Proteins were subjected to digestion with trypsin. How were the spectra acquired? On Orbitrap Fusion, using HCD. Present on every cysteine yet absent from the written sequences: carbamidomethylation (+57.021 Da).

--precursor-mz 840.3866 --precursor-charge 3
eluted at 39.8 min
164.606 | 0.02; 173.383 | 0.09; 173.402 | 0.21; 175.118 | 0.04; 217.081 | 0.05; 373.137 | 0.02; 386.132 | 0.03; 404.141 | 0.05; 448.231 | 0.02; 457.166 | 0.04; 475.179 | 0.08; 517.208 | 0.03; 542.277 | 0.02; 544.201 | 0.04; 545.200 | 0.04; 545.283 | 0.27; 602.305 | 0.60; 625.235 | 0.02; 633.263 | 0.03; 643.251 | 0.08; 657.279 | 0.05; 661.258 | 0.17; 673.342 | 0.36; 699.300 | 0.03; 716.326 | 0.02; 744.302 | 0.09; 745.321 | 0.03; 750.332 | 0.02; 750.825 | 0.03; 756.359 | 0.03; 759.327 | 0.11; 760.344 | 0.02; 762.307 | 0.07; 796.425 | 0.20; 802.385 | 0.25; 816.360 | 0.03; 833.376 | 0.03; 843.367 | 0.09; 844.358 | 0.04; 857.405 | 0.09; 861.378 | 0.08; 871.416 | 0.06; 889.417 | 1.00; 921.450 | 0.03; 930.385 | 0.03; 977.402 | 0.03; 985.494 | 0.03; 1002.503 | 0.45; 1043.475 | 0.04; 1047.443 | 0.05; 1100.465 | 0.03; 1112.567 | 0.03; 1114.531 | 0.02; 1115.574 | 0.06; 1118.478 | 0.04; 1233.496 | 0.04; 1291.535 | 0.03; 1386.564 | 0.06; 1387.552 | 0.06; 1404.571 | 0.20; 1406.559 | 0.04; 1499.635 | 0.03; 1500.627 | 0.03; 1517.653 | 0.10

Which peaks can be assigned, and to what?
175.118 y1 | 448.231 y3 | 545.283 y4 | 602.305 y5 | 673.342 y6 | 802.385 y7 | 889.417 y8 | 1002.503 y9 | 404.141 b5 | 475.179 b6 | 661.258 b7 | 762.307 b8 | 861.378 b9 | 1047.443 b11 | 1118.478 b12 | 1233.496 b13 | 1404.571 b15 | 1517.653 b16 | 386.132 b5-18 | 457.166 b6-18 | 643.251 b7-18 | 744.302 b8-18 | 843.367 b9-18 | 1100.465 b12-18 | 1386.564 b15-18 | 1387.552 b15-17 | 1499.635 b16-18 | 1500.627 b16-17 | 633.263 a7 | 833.376 a9 | 217.081 int. SE | 373.137 int. DAAD

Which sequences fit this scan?
* GSSGDAWTVDAADGNLLSEAGPSWR: 99%